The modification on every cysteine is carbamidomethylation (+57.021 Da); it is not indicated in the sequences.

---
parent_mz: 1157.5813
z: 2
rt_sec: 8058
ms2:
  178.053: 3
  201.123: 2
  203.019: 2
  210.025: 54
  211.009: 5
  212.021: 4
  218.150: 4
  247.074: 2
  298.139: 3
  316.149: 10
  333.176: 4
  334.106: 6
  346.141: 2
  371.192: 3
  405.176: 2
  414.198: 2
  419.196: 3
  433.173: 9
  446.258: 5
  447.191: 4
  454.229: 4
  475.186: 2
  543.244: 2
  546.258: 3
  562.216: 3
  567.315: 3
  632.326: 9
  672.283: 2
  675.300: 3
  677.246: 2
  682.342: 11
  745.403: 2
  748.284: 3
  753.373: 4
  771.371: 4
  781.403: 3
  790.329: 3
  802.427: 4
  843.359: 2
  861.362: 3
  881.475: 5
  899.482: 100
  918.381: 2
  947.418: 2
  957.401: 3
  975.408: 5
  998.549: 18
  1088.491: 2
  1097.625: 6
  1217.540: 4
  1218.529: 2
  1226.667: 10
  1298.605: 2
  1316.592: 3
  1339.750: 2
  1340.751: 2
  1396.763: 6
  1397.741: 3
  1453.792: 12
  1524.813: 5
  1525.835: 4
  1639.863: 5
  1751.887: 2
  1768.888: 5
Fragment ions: y9 = 899.48 | y10 = 998.55 | y15 = 1453.79 | b3 = 316.15 | y12 = 1226.67 | y6 = 632.33 | internal-SDMV = 433.17 | y11 = 1097.63 | internal-SDM = 334.11 | y14 = 1396.76 | y9-18 = 881.48 | y18 = 1768.89 | b10 = 975.41 | y17 = 1639.86 | y16 = 1524.81 | y4 = 446.26 | b4 = 447.19 | y8 = 802.43 | y2 = 218.15 | b12 = 1217.54 | internal-PGLGE = 454.23 | y3 = 333.18 | b5 = 546.26 | b7 = 790.33 | internal-PGLGEL = 567.32 | b10-18 = 957.40 | b8 = 861.36 | b13 = 1316.59 | b6 = 675.30 | a4 = 419.20 | b3-18 = 298.14 | y13 M+1 = 1340.75 | internal-DM = 247.07 | b9 = 918.38 | b11 = 1088.49 | y13 = 1339.75 | internal-DMVE = 475.19 | y7 = 745.40 | internal-DMV = 346.14 | b8-18 = 843.36 | b2 = 201.12 | y18-17 = 1751.89 | b13-18 = 1298.61 | a10 = 947.42
Top hit: ISDMVEDAGGLEVVPGLGELDAK
Conf.: very strong, 99%
Alternatives: -
Modifications: none
Elemental formula: C99H164N24O37S

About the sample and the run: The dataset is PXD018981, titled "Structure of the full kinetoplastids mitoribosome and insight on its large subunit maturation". Organisms in this study: Leishmania tarentolae and Trypanosoma cruzi cruzi. Protease for the digest: trypsin. The peptides were measured on Q Exactive.